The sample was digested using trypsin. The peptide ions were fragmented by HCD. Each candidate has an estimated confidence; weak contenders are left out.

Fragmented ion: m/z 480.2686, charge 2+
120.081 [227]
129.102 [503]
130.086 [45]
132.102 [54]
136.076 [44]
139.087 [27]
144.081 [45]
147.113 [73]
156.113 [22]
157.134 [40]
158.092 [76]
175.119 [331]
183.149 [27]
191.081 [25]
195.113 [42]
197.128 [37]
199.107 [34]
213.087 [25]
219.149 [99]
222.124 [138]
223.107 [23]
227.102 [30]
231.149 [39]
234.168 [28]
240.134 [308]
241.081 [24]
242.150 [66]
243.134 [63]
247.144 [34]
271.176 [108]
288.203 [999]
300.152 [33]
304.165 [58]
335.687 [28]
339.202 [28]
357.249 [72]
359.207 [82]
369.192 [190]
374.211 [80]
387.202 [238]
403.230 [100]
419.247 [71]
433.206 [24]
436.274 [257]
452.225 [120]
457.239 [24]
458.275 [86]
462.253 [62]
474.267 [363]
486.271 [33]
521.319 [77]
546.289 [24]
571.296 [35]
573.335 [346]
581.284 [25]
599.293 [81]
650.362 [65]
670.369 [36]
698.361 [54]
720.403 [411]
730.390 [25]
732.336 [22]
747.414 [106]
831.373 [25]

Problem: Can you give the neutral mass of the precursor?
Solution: In daltons, 958.523, from (m/z − 1.00728) × 2.

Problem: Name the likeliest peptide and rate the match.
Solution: [-17.0265]-QKFVADLR
Reliability: confident, 99%

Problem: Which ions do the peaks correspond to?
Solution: y2 at 288.203, y6 at 720.403, y4 at 474.267, y5 at 573.335, y1 at 175.119, b2 at 240.134, b3 at 387.202, immonium F at 120.081, b3-H2O at 369.192, b2-H2O at 222.124, y2-NH3 at 271.176, y3 at 403.230, internal-FV-CO at 219.149, a4 at 458.275, a3 at 359.207, y1-NH3 at 158.092, internal-FV at 247.144, b4 at 486.271, internal-FVAD at 433.206, y4-NH3 at 457.239, b2-NH3 at 223.107

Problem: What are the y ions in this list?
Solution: y1, y2, y3, y4, y5 and y6.

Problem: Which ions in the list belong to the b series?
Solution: b2, b3 and b4.

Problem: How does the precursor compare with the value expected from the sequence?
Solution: We calculate m/z 480.2691, so the error is -1.0 ppm.

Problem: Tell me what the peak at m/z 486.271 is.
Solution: The peak at m/z 486.271 is assigned to b4, which represents the first 4 residues (QKFV), charge 1+.